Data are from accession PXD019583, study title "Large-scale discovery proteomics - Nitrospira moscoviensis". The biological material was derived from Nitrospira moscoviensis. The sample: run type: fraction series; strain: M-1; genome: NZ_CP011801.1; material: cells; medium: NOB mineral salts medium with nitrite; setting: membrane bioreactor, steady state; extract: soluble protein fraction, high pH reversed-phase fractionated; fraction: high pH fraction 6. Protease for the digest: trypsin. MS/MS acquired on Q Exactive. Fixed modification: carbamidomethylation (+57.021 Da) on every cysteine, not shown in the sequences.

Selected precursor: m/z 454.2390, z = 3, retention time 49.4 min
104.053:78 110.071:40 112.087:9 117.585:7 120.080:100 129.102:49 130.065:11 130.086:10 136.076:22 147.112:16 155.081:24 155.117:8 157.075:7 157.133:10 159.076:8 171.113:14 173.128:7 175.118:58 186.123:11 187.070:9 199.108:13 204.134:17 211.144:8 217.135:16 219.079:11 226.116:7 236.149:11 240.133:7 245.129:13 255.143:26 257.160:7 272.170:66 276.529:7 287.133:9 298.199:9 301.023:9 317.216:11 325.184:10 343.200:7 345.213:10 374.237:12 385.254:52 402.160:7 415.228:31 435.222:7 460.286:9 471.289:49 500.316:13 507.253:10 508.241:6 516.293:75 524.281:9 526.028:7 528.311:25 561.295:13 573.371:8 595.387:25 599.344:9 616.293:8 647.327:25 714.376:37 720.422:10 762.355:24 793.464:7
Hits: {"KGTGAIADMMIPR": 0.99}
Monoisotopic mass: 1359.7003 Da; Mass error: -3.7 ppm; Bonds covered: 9 of 12; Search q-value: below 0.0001; Residues whose order the peaks leave open: K1-G2, T3-A5
Peak assignments: [(175.118, "y1"), (272.170, "y2"), (385.254, "y3"), (516.293, "y4"), (647.327, "y5"), (762.355, "y6"), (186.123, "b2"), (415.228, "b5"), (528.311, "b6"), (599.344, "b7"), (714.376, "b8"), (255.143, "y2-NH3"), (500.316, "a6"), (159.076, "int GT"), (187.070, "int AD"), (211.144, "int IP"), (217.135, "int MI-CO"), (245.129, "int MI"), (287.133, "int GTGA"), (104.053, "Imm-M"), (112.087, "Imm-R-NH3")]